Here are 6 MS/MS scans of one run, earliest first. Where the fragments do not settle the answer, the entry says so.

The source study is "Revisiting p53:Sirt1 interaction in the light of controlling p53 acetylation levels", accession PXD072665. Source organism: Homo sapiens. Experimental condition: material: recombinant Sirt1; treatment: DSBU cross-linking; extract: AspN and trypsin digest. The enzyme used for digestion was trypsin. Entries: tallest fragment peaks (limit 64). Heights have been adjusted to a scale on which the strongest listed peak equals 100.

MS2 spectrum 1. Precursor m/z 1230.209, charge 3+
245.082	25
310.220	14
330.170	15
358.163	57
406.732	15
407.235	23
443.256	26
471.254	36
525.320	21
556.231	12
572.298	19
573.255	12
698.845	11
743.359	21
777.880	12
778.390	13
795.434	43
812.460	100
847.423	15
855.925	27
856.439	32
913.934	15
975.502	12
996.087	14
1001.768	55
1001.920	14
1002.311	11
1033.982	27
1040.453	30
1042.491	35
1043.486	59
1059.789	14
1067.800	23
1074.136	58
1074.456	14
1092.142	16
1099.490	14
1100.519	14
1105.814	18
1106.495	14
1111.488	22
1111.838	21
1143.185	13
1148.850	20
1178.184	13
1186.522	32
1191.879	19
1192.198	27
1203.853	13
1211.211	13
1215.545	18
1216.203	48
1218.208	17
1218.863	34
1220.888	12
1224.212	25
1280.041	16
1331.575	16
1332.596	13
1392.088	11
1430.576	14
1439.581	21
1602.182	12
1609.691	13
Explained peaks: y6 = 812.460, y6++ = 406.732, y12++ = 698.845, y14++ +AS = 777.880, y15++ +R = 855.925, y18++ +EED = 1042.491, y23++ = 1331.575, y28++ = 1609.691, y30+++ +II = 1148.850, b2 +DE = 245.082, b3 +I = 358.163, b4 +I = 471.254, b5 +T = 572.298, b7 +NG = 743.359, y6-NH3 = 795.434, y15-NH3++ = 847.423, y18-NH3++ = 1033.982, b26-NH3++ = 1430.576, a3 = 330.170, a4 = 443.256, p-H2O+++ = 1224.212
Matches:
#1 DEIITNGFHSC[Carbamidomethyl]ESDEEDRASHASSSDWTPRPR	90%

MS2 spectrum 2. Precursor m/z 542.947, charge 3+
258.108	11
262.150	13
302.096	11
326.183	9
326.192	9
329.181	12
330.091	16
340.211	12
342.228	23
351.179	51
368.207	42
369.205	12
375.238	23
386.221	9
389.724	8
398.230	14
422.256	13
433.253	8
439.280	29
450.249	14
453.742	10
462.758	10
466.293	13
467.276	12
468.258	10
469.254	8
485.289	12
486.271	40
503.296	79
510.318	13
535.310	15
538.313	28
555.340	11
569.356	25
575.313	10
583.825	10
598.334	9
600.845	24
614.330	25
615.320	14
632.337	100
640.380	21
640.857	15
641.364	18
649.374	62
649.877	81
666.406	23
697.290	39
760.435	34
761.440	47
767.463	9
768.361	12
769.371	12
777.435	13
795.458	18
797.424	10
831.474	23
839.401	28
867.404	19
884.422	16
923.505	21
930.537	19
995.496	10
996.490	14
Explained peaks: y2 +SR = 262.150, y3 +I = 375.238, y4 +Q = 503.296, y5 +E = 632.337, y6 +K = 760.435, y7 +A = 831.474, y8 +V = 930.537, y10++ +NR = 600.845, y11++ +P = 649.374, y11+++ = 433.253, b2 +C[Pyro-carbamidomethyl]W = 330.091, b5 +PNR = 697.290, b7 +VA = 867.404, b8 +K = 995.496, y4-H2O = 485.289, y4-NH3 = 486.271, y5-H2O = 614.330, y5-NH3 = 615.320, y9-NH3++ = 535.310, y11-NH3++ = 640.857, a2 = 302.096, a7 = 839.401, internal EQ = 258.108, internal AKE = 329.181, internal PNR = 368.207, internal PNRV = 467.276, internal PNRVA = 538.313, internal PNRVAK = 666.406, y11-NH3++ 13C = 641.364, y11++ 13C = 649.877
Matches:
#1 C[Pyro-carbamidomethyl]WPNRVAKEQISR	75%

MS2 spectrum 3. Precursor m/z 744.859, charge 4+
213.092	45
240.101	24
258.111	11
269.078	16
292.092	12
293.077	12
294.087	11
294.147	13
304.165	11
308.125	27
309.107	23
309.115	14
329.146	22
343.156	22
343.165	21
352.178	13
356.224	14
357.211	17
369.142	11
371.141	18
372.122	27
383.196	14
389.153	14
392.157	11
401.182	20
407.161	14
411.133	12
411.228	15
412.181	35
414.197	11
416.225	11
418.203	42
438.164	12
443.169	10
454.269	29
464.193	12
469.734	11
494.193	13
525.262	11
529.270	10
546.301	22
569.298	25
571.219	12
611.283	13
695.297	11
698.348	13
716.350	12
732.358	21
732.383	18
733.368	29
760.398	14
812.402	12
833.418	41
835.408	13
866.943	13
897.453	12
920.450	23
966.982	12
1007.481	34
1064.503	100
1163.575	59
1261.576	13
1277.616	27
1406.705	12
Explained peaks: y2 +ER = 304.165, y3 +N = 418.203, y4 +K = 546.301, y6 +GE = 732.358, y7 +T = 833.418, y8 +S = 920.450, y9 +S = 1007.481, y10 +G = 1064.503, y11 +V = 1163.575, y12 +N = 1277.616, b3 +NVE = 343.165, y3-NH3 = 401.182, y4-NH3 = 529.270, b4-H2O = 412.181, b5-H2O = 525.262, internal AEQ = 329.146, internal EQM-H2O = 371.141, internal EQM = 389.153, internal PDLK = 454.269
Matches:
#1 NVESIAEQMENPDLKNVGSSTGEKNER picked at isotope +1	50%
#2 NVESIAEQMENPDLKN[Deamidated]VGSSTGEKNER	20%
#3 NVESIAEQMEN[Deamidated]PDLKNVGSSTGEKNER	10%
#4 NVESIAEQ[Deamidated]MENPDLKNVGSSTGEKNER	5%

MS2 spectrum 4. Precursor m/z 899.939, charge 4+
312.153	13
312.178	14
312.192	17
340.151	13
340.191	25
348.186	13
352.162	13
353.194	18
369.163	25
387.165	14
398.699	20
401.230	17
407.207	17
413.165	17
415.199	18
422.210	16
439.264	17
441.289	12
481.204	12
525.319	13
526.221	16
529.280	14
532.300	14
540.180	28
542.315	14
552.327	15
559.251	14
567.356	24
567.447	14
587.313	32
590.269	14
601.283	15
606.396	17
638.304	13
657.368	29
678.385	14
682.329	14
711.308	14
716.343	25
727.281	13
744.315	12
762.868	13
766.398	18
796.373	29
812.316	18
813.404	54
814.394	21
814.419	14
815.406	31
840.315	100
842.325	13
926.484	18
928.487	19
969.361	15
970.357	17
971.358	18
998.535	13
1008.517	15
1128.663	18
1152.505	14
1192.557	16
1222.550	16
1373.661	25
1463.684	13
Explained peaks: y2 +HR = 312.178, y4 +QF = 587.313, y5 +E = 716.343, y6 +P = 813.404, y6++ = 407.207, y7 +L = 926.484, y11 = 1373.661, b7 = 840.315, b8 +E = 969.361, y6-NH3 = 796.373, a7 = 812.316, internal PADE = 413.165, b8 13C = 970.357, b8 13C2 = 971.358
Matches:
#1 C[Pyro-carbamidomethyl]PRC[Carbamidomethyl]PADEPLAIM[Oxidation]KPEIVFFGENLPEQFHR	35%

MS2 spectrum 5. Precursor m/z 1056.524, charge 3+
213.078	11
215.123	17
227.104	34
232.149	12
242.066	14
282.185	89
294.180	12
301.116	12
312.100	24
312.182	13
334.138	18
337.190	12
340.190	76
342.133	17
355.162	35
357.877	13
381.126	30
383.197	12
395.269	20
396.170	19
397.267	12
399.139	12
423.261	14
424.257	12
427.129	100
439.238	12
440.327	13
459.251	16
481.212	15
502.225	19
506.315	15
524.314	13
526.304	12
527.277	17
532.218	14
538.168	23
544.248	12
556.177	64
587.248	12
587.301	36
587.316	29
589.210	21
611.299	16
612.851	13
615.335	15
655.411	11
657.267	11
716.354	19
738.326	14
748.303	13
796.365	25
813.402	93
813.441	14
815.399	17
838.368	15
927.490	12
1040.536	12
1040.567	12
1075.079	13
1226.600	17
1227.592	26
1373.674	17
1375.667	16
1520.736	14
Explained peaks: y2 +HR = 312.182, y3 +F = 459.251, y4 +Q = 587.301, y5 +E = 716.354, y6 +P = 813.402, y8 +NL = 1040.536, y10 +GE = 1226.600, y11 +F = 1373.674, y12 +F = 1520.736, b3 +C[Pyro-carbamidomethyl]PA = 312.100, b4 +D = 427.129, b5 +E = 556.177, y6-NH3 = 796.365, b5-H2O = 538.168, b7-H2O = 748.303, b15-H2O++ = 815.399, a4 = 399.139, internal PLA = 282.185, internal GEN = 301.116, internal EPL = 340.190, internal DEP = 342.133, internal PEQ = 355.162, internal PLAI = 395.269, internal FFGE = 481.212, y10 13C = 1227.592
Matches:
#1 C[Pyro-carbamidomethyl]PADEPLAIMKPEIVFFGENLPEQFHR	40%

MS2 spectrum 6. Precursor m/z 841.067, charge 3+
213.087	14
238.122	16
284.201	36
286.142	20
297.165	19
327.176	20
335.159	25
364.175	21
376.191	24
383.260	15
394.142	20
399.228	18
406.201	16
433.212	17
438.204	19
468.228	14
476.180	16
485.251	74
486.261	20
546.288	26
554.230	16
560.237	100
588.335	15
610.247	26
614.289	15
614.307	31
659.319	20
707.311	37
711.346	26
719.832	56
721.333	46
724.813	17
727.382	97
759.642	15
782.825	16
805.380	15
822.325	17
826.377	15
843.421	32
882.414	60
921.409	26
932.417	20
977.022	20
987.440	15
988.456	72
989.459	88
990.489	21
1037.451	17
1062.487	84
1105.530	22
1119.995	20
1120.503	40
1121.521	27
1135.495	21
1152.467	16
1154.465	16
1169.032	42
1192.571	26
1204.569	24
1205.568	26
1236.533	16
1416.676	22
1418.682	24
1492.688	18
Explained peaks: y3 +YFR = 485.251, y4 +E = 614.289, y5 +I = 727.382, y7 +FD = 989.459, y8 +M = 1120.503, y11 +PQA = 1416.676, y16++ = 988.456, y19++ +VDF = 1169.032, y20++ +A = 1204.569, b3 +LAV = 284.201, b4 +D = 399.228, b5 +F = 546.288, b9 = 990.489, b10 +D = 1105.530, y3-NH3 = 468.228, internal AVD = 286.142, internal FDI = 376.191, internal MFD = 394.142, internal IEY = 406.201, internal AVDF = 433.212, internal PD[Cation:Na]LPD = 560.237
Matches:
#1 LAVDFPDLPDPQAMFDIEYFR with a sodium ion in place of a proton (+21.982 Da) (unlocalised)	90%